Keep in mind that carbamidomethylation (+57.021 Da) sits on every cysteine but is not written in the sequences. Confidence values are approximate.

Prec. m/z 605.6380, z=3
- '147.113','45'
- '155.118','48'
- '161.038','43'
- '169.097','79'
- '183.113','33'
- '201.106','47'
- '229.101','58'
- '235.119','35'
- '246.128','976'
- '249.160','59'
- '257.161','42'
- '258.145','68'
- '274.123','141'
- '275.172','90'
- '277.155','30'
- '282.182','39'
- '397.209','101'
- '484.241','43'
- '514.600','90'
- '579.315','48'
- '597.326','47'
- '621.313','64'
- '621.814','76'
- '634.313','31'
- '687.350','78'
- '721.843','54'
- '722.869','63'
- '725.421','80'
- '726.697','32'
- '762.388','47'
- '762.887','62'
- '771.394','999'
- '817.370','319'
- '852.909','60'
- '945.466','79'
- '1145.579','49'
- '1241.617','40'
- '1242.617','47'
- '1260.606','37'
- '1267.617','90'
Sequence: CIPALDSLKPSNEDQK
Estimated confidence: almost certain, 99%
Next best: nothing close
Elemental formula: C76H127N21O28S
Mass error: +2.3 ppm
Bonds covered: 9 of 15
Observed mass: 1813.892 Da
Ion assignments: y14++ (771.394); a2 (246.128); y7 (817.370); b2 (274.123); int(PALD) (397.209); y2 (275.172); y14+++ (514.600); int(PA) (169.097); y8 (945.466); y12++ (687.350); y2-NH3 (258.145); y13++ (722.869); y14-NH3++ (762.887); y10 (1145.579); y14-H2O++ (762.388); int(PALDSL) (597.326); y1 (147.113); int(PALDS) (484.241); y2-H2O (257.161); int(IPA) (282.182); y11 (1260.606)

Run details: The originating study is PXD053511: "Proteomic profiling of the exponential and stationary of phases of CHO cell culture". Sample from Cricetulus griseus. Peptides were generated by digestion with trypsin. Peptides were fragmented with HCD and the spectra were recorded on Orbitrap Eclipse.